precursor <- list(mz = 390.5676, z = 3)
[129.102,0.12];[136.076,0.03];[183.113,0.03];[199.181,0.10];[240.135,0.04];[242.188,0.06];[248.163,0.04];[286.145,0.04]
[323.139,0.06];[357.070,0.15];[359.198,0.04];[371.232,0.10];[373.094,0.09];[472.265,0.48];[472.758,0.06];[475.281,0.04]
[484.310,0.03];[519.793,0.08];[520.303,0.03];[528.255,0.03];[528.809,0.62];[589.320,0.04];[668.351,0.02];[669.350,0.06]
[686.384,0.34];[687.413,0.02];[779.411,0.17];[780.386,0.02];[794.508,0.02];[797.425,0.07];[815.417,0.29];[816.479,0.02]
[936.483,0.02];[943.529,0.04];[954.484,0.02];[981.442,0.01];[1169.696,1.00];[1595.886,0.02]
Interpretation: ILKEPNVQTK
Confidence: 0.99
Modifications: none
Elemental formula: C52H92N14O16
Monoisotopic mass: 1168.6816 Da
Precursor mass error: -0.5 ppm
Bonds covered: 7 of 9
Observed mass: 1168.681 Da
Residues the ladder does not order: V7-Q8, T9-K10
Ion assignments: {"y2": 248.163, "y4": 475.281, "y5": 589.320, "y6": 686.384, "y7": 815.417, "y8": 943.529, "y8^2+": 472.265, "y9^2+": 528.809, "b4": 484.310, "y1-18": 129.102, "y3-17": 359.198, "y6-17": 669.350, "y7-18": 797.425, "y9-18^2+": 519.793, "y9-17^2+": 520.303, "a2": 199.181, "parent": 1169.696, "int(LK)": 242.188, "int(LKE)": 371.232}

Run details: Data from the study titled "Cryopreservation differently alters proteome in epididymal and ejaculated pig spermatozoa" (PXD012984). Source organism: Sus scrofa domesticus. Sample conditions: material: spermatozoa. Proteins were subjected to digestion with trypsin. MS instrument: TripleTOF 5600.